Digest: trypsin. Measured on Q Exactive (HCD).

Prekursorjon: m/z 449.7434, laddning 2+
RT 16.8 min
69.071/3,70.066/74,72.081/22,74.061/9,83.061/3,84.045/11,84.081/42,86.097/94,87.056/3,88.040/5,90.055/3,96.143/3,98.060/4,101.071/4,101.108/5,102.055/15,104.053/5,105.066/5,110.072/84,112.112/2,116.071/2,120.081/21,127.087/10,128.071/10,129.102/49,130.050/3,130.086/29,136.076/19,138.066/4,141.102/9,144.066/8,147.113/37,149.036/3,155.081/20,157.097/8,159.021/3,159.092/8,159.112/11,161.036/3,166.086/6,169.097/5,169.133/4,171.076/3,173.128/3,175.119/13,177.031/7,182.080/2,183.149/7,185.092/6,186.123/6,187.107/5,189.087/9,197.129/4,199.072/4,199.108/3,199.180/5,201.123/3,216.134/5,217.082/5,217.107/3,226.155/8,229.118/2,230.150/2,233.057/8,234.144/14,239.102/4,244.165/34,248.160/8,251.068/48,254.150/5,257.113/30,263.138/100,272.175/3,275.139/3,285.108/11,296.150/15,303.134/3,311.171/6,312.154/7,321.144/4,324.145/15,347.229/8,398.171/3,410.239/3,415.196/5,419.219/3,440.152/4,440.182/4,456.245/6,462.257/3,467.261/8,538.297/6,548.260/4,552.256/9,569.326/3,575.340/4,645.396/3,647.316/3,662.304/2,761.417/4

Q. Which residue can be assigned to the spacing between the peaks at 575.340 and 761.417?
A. The observed gap, 186.077, agrees with the residue mass of tryptophan (W), 186.079.

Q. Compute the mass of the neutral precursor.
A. Computed: 897.472 Da. Method: (m/z − 1.00728) × 2.

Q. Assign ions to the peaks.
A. 147.113 y1, 234.144 y2, 347.229 y3, 462.257 y4, 575.340 y5, 761.417 y6, 324.145 b2, 552.256 b4, 129.102 y1-H2O, 130.086 y1-NH3, 216.134 y2-H2O, 419.219 b3-H2O, 296.150 a2, 415.196 int(WLD), 84.081 immonium K-NH3, 86.097 immonium L/I, 88.040 immonium D, 101.108 immonium K, 110.072 immonium H, 159.092 immonium W

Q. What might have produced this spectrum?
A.
* HWLDLSK [near certain, 98%]

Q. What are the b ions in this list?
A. b2 and b4.